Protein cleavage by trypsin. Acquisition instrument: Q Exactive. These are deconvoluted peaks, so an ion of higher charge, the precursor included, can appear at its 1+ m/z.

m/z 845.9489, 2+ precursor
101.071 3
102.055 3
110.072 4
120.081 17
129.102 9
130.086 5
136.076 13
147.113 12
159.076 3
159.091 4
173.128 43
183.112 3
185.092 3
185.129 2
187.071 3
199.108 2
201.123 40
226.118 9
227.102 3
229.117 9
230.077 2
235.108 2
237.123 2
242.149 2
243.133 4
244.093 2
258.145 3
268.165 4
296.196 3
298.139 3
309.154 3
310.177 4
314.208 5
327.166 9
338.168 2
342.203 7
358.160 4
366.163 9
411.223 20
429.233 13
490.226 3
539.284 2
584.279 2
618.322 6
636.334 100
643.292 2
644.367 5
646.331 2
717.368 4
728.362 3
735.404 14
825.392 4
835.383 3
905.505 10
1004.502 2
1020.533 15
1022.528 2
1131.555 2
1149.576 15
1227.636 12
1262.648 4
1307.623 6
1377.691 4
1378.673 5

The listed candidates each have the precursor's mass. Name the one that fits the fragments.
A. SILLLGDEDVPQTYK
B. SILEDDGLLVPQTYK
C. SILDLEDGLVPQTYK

SILDLEDGLVPQTYK, choice C.

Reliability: 99%
Peak labels: 147.113 -> y1; 310.177 -> y2; 411.223 -> y3; 539.284 -> y4; 636.334 -> y5; 735.404 -> y6; 905.505 -> y8; 1020.533 -> y9; 1149.576 -> y10; 1262.648 -> y11; 1377.691 -> y12; 201.123 -> b2; 314.208 -> b3; 429.233 -> b4; 129.102 -> y1-H2O; 130.086 -> y1-NH3; 618.322 -> y5-H2O; 1131.555 -> y10-H2O; 183.112 -> b2-H2O; 296.196 -> b3-H2O; 825.392 -> b8-H2O; 173.128 -> a2; 226.118 -> internal PQ; 229.117 -> internal LD; 243.133 -> internal LE; 309.154 -> internal PQT-H2O; 327.166 -> internal PQT; 342.203 -> internal ILD; 358.160 -> internal DLE; 490.226 -> internal PQTY; 101.071 -> imm(Q); 102.055 -> imm(E); 136.076 -> imm(Y)